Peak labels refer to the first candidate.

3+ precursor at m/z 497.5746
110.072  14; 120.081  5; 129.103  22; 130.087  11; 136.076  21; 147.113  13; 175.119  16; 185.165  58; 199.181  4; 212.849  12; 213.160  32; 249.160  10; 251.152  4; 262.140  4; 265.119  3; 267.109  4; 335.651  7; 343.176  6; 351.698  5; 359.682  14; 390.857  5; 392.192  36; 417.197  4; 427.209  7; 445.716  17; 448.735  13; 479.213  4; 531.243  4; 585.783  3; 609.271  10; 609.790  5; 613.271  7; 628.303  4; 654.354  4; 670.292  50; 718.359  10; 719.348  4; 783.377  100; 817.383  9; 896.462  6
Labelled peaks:
147.113 → y1 +K
267.109 → b2 +HE
262.140 → b4++ +QK
129.103 → y1-H2O
130.087 → y1-NH3
110.072 → imm(H)
136.076 → imm(Y)
Proposed peptide: HEQKIDC[Carbamidomethyl]GGGYVK
Estimated confidence: 0.90
PTMs: carbamidomethylation on C7 | Elemental formula: C63H99N19O21S | Share of listed intensity explained: 16% | Backbone bonds with an ion: 3 of 12 | Measured neutral mass: 1489.702 Da | Residues the ladder does not order: H1-E2, Q3-K4, I5-V12

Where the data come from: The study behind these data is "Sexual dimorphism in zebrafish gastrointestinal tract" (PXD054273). Species sampled: Danio rerio. Experimental condition: material: gastrointestinal tract. The proteins underwent trypsin digestion. The fragmentation method was HCD, and the measurements were made on Q Exactive HF.